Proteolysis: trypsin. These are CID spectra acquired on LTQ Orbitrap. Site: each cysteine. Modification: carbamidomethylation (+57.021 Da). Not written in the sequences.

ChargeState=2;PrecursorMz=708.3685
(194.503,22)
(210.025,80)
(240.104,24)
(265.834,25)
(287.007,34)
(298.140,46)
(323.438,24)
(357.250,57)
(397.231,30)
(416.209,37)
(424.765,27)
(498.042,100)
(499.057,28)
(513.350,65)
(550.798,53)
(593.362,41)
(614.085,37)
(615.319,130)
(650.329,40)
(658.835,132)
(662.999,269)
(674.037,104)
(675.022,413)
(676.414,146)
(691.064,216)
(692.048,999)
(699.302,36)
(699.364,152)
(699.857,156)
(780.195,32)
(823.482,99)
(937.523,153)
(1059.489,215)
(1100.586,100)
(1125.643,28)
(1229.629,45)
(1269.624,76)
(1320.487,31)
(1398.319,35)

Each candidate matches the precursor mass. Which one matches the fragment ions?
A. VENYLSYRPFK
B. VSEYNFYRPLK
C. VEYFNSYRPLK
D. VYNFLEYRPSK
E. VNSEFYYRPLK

VSEYNFYRPLK, listed as B. Looking at matched b and y ions, we get 2 for A, 12 for B, 6 for C, 2 for D and 6 for E.

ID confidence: 0.99
Fragment annotation:
b3-H2O: 298.140
y3: 357.250
y4: 513.350
y8 2+: 550.798
y9 2+: 615.319
y10 2+: 658.835
y5: 676.414
precursor-H2O 2+: 699.364
precursor-NH3 2+: 699.857
y6: 823.482
y7: 937.523
b8: 1059.489
y8: 1100.586
y9: 1229.629
b10: 1269.624